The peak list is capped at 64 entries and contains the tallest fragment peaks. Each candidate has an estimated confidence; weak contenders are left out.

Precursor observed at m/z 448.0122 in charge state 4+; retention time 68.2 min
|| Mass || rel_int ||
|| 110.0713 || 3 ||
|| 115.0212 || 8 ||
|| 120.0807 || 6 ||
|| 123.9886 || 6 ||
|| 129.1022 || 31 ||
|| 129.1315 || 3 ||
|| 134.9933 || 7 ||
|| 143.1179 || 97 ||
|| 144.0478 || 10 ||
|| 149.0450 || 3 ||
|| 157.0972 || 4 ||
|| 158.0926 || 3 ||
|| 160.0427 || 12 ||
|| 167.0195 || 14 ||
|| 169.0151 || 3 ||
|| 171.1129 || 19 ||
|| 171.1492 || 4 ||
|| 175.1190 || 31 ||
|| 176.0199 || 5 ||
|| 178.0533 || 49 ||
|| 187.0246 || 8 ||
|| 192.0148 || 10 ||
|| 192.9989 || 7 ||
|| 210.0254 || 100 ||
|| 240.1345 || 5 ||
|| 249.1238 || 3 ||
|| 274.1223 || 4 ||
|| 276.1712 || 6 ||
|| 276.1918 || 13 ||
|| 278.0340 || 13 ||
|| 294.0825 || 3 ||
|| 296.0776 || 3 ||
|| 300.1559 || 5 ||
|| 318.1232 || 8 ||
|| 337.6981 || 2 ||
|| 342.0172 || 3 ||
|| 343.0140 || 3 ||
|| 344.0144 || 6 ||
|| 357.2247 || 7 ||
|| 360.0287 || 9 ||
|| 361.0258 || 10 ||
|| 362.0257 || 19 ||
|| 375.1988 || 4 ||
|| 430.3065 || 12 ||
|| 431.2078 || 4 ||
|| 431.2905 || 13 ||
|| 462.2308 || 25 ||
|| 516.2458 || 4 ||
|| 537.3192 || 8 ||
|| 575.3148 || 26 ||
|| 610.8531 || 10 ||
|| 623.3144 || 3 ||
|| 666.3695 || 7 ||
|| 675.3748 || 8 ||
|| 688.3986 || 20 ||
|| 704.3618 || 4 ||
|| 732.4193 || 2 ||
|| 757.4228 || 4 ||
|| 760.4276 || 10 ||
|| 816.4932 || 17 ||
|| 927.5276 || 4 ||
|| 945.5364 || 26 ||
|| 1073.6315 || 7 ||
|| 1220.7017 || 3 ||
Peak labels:
m/z 120.0807: imm F
m/z 129.1022: VG-CO internal
m/z 143.1179: a2
m/z 157.0972: VG internal
m/z 158.0926: y1-NH3
m/z 171.1129: b2
m/z 175.1190: y1
m/z 276.1712: FK internal
m/z 300.1559: GIE internal
m/z 375.1988: y3
m/z 462.2308: y4
m/z 537.3192: y9^2+
m/z 575.3148: y5
m/z 610.8531: y10^2+
m/z 666.3695: y11-H2O^2+
m/z 675.3748: y11^2+
m/z 688.3986: y6
m/z 760.4276: y13^2+
m/z 816.4932: y7
m/z 927.5276: y8-H2O
m/z 945.5364: y8
m/z 1073.6315: y9
m/z 1220.7017: y10
First choice: GLVGIEFKEKLLSAER
Conf.: 99%
Mods: none
Elemental formula: C81H137N21O24
Precursor error: +2.9 ppm
Matched intensity: 48%
Bond coverage: 12 of 15
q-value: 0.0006
From protein: Desmoplakin (Dsp, E9Q557)
Residues: 2331-2346
Species: Mus musculus
Order not fixed by the main ion series: G1-L2, G4-I5, A14-E15

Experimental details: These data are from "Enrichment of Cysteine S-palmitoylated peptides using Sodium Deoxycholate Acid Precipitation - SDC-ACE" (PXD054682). The study covers Acyrthosiphon pisum and Mus musculus. enzyme=trypsin. The fragments were produced by HCD.